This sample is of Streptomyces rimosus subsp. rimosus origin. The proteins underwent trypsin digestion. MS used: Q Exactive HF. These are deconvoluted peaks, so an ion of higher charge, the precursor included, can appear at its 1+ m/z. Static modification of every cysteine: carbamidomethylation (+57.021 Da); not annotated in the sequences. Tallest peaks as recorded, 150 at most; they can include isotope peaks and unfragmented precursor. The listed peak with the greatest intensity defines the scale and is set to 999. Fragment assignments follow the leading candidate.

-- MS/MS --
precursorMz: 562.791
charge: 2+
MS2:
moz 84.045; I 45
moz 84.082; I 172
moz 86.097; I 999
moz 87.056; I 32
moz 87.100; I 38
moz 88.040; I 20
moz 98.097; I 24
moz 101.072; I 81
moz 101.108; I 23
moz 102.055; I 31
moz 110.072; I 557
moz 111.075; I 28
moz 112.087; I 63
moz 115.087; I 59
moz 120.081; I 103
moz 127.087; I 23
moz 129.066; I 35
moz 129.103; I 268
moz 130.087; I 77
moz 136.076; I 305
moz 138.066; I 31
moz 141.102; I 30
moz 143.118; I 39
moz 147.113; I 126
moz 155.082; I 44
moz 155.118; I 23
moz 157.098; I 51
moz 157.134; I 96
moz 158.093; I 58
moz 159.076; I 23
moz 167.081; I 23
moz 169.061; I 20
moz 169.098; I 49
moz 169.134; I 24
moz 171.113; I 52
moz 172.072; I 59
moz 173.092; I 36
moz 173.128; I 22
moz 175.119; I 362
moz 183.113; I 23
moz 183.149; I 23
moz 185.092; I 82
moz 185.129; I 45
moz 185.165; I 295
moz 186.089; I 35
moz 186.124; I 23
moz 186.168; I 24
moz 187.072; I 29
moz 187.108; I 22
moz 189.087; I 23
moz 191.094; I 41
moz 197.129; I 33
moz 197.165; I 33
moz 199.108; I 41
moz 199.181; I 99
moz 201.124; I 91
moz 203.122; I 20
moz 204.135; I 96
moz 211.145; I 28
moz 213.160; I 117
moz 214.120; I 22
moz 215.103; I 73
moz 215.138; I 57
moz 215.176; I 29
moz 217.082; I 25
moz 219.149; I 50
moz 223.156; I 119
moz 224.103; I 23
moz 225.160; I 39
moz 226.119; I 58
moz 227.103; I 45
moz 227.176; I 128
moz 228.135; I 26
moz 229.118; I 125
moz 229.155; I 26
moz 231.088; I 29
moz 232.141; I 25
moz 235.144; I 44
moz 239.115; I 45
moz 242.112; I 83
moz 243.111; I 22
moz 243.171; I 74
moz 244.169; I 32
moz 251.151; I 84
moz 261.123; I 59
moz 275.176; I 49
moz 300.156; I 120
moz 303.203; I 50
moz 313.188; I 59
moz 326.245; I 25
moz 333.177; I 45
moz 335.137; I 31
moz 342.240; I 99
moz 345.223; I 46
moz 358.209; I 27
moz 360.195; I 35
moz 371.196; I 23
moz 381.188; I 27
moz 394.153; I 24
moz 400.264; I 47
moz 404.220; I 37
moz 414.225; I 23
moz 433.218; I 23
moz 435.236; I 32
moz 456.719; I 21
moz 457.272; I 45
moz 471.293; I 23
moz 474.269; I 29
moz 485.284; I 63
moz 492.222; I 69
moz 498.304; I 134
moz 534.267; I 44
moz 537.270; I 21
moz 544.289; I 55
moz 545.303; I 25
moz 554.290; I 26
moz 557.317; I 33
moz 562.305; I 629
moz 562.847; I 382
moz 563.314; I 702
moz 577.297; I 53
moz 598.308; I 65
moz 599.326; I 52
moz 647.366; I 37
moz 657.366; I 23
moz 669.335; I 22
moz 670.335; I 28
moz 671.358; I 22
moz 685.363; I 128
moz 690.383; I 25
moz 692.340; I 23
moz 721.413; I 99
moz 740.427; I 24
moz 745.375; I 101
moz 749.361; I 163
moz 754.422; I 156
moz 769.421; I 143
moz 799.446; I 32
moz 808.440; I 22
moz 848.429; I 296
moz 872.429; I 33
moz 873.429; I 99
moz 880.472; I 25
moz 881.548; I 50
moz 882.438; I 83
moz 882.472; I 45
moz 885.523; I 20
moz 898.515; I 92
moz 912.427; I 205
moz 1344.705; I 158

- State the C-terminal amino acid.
  R, arginine.

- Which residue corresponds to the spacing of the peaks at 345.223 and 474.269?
  The spacing comes out at 129.046. That corresponds to glutamate (E), residue mass 129.043.

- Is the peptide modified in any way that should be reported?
  Yep: oxidation on M6.

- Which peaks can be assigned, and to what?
  84.045 Imm-E-18; 86.097 Imm-L/I; 87.100 Imm-L/I+i; 102.055 Imm-E; 112.087 Imm-R-17; 136.076 Imm-Y; 158.093 y(1)-17; 175.119 y(1); 185.165 a(2); 186.168 a(2)+i; 213.160 b(2); 300.156 int EGL; 345.223 y(3); 456.719 y(8)^2; 474.269 y(4); 685.363 y(7)-64; 692.340 y(6); 749.361 y(7); 848.429 y(8)-64; 912.427 y(8)

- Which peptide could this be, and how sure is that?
  IVYGAM[Oxidation]EGLR - 0.99